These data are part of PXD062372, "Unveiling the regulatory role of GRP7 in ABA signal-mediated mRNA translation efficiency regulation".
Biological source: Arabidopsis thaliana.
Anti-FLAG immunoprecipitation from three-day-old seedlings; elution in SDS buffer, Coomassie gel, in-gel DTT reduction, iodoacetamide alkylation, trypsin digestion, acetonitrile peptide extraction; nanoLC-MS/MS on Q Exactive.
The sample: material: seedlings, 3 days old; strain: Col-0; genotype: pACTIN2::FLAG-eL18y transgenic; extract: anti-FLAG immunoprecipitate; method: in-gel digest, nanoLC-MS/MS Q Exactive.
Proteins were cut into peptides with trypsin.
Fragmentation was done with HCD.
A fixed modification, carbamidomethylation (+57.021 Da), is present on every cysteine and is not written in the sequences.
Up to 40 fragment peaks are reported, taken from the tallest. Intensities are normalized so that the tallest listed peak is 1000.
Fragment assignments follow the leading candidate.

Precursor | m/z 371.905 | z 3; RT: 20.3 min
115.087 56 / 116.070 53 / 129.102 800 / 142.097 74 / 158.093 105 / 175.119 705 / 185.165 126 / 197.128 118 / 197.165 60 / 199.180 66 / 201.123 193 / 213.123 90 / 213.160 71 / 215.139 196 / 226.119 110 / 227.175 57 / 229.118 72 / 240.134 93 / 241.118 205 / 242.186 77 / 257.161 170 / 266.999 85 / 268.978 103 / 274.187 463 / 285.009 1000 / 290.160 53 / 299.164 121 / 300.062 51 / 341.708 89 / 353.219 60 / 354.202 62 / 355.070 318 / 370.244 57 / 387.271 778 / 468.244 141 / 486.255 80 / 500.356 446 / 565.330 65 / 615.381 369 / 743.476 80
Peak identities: 175.119 y1 +R, 274.187 y2 +V, 387.271 y3 +L, 500.356 y4 +I, 615.381 y5 +D, 743.476 y6 +K, 158.093 y1-NH3, 257.161 y2-NH3, 370.244 y3-NH3, 240.134 b2-H2O, 241.118 b2-NH3, 353.219 b3-H2O, 354.202 b3-NH3, 299.164 b5-NH3^2, 185.165 int LV-CO, 199.180 int IL-CO, 201.123 int DI-CO, 213.160 int LV, 227.175 int IL, 229.118 int DI, 242.186 int IK, 486.255 int EIKD
Best candidate: KEIKDILVR
Posterior probability: 99%
Modifications: none
Molecular formula: C50H92N14O14
Explained intensity: 56%
Cleavages seen: 6 of 8